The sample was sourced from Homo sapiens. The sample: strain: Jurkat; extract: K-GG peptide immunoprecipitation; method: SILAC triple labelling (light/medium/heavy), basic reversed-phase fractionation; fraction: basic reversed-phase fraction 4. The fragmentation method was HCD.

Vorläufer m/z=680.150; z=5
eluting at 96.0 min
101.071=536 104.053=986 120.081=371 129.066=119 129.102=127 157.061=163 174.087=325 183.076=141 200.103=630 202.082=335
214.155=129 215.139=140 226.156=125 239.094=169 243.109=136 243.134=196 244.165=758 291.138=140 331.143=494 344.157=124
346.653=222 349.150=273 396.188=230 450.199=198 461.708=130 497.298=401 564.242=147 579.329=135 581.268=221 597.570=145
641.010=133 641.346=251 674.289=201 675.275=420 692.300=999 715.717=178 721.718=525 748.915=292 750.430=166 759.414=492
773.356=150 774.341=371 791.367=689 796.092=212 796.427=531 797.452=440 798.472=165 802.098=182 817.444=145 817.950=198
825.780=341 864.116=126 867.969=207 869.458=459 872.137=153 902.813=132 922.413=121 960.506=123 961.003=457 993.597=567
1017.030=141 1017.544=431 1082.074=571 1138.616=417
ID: NSFTNQVMAQIELWTHPDKYPVGVHFLPK
Estimated probability: 99%
Cleavages seen: 17 of 28; Protein match: Adenosylhomocysteinase (AHCY, P23526); Neutral mass: 3395.714 Da
Marked peaks: 244.165 y2; 993.597 y9; 497.298 y9^2+; 748.915 y13^2+; 817.444 y14^2+; 867.969 y15^2+; 961.003 y16^2+; 641.010 y16^3+; 1017.544 y17^2+; 1082.074 y18^2+; 721.718 y18^3+; 1138.616 y19^2+; 759.414 y19^3+; 802.098 y20^3+; 825.780 y21^3+; 869.458 y22^3+; 202.082 b2; 349.150 b3; 450.199 b4; 564.242 b5; 692.300 b6; 791.367 b7; 922.413 b8; 129.102 y1-H2O; 226.156 y2-H2O; 331.143 b3-H2O; 674.289 b6-H2O; 675.275 b6-NH3; 773.356 b7-H2O; 774.341 b7-NH3; 174.087 a2; 200.103 AQ internal; 215.139 IE-CO internal; 243.109 NQ internal; 243.134 IE internal; 344.157 TNQ internal; 101.071 Imm-Q; 104.053 Imm-M; 120.081 Imm-F; 641.346 y16^3+ isotope; 817.950 y14^2+ isotope